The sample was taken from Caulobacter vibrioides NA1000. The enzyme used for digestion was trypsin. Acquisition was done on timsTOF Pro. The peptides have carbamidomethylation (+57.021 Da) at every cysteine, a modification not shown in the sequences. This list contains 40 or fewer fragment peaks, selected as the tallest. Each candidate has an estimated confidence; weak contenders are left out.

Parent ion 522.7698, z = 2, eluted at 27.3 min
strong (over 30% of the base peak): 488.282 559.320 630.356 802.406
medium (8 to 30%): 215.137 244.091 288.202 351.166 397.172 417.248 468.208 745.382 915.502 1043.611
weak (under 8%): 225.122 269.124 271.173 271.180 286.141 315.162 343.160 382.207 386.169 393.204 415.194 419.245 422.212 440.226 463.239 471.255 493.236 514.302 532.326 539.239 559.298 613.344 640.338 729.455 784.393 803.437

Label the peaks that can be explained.
288.202 is y2, 417.248 is y3, 488.282 is y4, 559.320 is y5, 630.356 is y6, 745.382 is y7, 802.406 is y8, 271.173 is y2-NH3, 471.255 is y4-NH3, 784.393 is y8-H2O, 225.122 is b2-H2O, 397.172 is b4-H2O, 468.208 is b5-H2O, 215.137 is a2, 244.091 is internal GDA, 286.141 is internal LGD, 343.160 is internal AAAE

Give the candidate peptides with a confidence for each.
#1 ELGDAAAELR, very high

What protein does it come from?
ABC membrane transporter, periplasmic component (CCNA_02405, A0A0H3C9P7), residues 234 to 243.